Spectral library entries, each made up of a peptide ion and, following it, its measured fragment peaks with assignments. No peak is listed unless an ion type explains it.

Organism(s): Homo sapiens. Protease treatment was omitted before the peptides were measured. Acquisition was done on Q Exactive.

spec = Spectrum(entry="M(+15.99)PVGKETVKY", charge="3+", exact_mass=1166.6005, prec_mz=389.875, peak_list=[(136.076, 999, "imm. Y"), (181.097, 90, "b2-CH4SO"), (182.081, 427, "y1"), (293.150, 97, "y2-NH3"), (310.176, 803, "y2"), (337.187, 188, "b4-CH4SO"), (382.242, 63, "PVGK internal"), (409.245, 171, "y3"), (414.236, 72, "VGKE internal"), (465.281, 208, "b5-CH4SO"), (510.789, 88, "y9^2"), (594.322, 390, "b6-CH4SO"), (621.323, 118, "y5-H2O"), (639.338, 200, "y5"), (794.440, 298, "b8-CH4SO"), (824.447, 707, "y7")])
Confidence: 0.99